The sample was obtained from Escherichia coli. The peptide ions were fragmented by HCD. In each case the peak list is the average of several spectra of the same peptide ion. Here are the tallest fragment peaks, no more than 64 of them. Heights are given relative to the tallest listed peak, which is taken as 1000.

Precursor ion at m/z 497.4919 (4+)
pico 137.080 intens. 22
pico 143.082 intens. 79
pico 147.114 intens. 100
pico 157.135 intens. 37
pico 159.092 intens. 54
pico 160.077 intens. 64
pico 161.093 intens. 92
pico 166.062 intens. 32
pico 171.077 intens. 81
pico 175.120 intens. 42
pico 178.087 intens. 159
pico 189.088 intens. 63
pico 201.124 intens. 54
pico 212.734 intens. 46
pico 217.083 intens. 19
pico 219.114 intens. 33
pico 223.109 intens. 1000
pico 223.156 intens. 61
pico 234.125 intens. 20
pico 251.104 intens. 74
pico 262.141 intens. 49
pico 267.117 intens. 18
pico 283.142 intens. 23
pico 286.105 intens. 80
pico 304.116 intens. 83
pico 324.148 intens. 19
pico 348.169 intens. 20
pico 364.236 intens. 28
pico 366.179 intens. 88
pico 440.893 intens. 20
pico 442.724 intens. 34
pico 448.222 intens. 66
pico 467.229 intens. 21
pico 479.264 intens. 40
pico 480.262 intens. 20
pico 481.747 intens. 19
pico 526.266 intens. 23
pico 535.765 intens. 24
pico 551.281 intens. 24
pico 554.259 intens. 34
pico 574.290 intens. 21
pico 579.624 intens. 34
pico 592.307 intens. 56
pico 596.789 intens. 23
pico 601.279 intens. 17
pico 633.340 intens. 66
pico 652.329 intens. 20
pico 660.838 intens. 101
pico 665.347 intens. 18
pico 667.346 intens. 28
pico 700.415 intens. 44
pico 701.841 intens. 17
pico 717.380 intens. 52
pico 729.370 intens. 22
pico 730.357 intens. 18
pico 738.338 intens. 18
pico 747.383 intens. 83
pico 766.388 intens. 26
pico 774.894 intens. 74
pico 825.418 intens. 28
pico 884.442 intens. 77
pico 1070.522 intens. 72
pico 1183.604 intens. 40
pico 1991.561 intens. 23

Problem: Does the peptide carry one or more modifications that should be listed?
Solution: No, nothing to report.

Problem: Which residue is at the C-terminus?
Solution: Lysine, i.e. K.

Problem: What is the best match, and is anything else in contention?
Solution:
1) SYSTDIHLWHNGKWDK: 99%

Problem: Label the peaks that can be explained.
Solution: 147.114 (y1), 159.092 (Imm-W), 161.093 (int ST-CO), 171.077 (int ST-H2O), 189.088 (int ST), 217.083 (int TD), 223.109 (a2), 251.104 (b2), 262.141 (y2), 286.105 (int STD-H2O), 304.116 (int STD), 324.148 (int WH), 364.236 (int IHL), 366.179 (int DIH), 440.893 (y10^3), 442.724 (y7^2), 448.222 (y3), 467.229 (int TDIH), 479.264 (int DIHL), 480.262 (int DIHL iso1), 535.765 (y8^2), 551.281 (int LWHN), 574.290 (int HLWH), 579.624 (y14^3), 592.307 (y9^2), 633.340 (y5), 652.329 (y10-NH3^2), 660.838 (y10^2), 717.380 (y11^2), 729.370 (y6-H2O), 730.357 (y6-NH3), 747.383 (y6), 774.894 (y12^2), 825.418 (y13^2), 884.442 (y7), 1070.522 (y8), 1183.604 (y9)

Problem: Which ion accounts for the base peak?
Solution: The ion at m/z 223.109 is a2, corresponding to the first 2 residues (SY), charge 1+, minus CO.

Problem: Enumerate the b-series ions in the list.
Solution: b2.